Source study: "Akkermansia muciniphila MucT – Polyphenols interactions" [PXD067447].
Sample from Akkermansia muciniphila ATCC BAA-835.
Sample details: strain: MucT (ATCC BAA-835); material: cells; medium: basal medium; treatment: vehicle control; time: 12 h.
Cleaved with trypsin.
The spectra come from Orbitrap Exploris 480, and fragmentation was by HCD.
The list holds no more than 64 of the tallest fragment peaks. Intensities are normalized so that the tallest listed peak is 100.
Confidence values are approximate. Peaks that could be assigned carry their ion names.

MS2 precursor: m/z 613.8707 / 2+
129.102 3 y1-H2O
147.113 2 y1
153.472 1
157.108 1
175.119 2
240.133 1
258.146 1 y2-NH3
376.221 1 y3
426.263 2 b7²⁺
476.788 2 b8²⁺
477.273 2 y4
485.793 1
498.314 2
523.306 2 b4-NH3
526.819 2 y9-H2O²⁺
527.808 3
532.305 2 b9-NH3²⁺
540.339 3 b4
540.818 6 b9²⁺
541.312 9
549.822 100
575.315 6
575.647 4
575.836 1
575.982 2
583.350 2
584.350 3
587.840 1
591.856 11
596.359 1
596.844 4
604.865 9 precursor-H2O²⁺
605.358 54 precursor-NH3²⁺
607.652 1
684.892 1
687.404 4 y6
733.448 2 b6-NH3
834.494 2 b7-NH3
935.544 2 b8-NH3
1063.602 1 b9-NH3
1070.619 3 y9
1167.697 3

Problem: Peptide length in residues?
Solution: Its length is 10 residues.

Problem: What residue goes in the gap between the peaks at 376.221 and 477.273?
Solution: gap=101.052; residue=threonine (T); residue mass=101.048

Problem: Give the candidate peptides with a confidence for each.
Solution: RLNRPITTQK (confident)

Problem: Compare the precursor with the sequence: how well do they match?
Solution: Error +1.1 ppm vs. calculated m/z 613.8700.

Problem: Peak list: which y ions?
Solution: y1, y3, y4, y6 and y9.

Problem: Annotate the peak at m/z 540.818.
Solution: The ion b9²⁺ accounts for m/z 540.818: the first 9 residues (RLNRPITTQ), charge 2+.

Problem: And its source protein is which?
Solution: alpha-L-fucosidase (Amuc_0392, B2UNB9), residues 466 to 475.